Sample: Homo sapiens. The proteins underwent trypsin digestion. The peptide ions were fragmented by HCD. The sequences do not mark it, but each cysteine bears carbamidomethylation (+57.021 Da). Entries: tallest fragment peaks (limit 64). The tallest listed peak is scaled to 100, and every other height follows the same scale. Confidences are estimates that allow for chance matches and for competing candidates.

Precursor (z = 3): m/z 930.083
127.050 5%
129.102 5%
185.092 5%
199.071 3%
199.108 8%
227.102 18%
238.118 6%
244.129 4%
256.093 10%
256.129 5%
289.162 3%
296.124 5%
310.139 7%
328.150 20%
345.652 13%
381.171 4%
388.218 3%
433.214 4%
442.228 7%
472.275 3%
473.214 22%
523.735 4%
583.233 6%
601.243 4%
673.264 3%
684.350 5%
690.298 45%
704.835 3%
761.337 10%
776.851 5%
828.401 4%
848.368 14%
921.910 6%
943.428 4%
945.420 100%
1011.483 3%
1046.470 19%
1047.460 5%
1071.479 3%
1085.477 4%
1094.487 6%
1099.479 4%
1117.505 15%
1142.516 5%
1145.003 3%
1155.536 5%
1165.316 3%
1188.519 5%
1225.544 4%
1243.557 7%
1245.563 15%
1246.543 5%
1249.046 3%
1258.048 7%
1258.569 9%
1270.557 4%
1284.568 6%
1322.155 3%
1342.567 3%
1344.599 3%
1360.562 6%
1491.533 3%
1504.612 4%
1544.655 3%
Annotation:
289.162 y3 +GGR
433.214 y5 +GS
690.298 y7 +PC
345.652 y7^2
761.337 y8 +A
381.171 y8^2
848.368 y9 +S
945.420 y10 +P
473.214 y10^2
1046.470 y11 +T
523.735 y11^2
1117.505 y12 +A
1245.563 y14 +GA
1094.487 y23^2
601.243 b6
1155.536 b11
673.264 y7-NH3
1099.479 y12-H2O
1342.567 y15-H2O
127.050 b2-H2O
256.093 b3-H2O
583.233 b6-H2O
185.092 internal PS
199.108 internal TP
227.102 internal EP
238.118 internal PSA-H2O
244.129 internal AAT
256.129 internal PSA
310.139 internal PET-H2O
328.150 internal PET
442.228 internal PSEK
684.350 internal PSEKIE
Ranked matches:
1) GSEPETPSEKIEGSN(deam)GAATPSAPCGSGGR | high, 99%
PTMs: deamidation on N15
Share of listed intensity explained: 74%
From protein: SRC kinase signaling inhibitor 1 (SRCIN1, Q9C0H9)
Protein positions: 591-619
Taxon: Homo sapiens
Precursor neutral mass: 2787.227 Da
Residues whose order the peaks leave open: G1-T6, P7-I11, E12-N15, G16-A17, P23-C24, G25-S26, G27-R29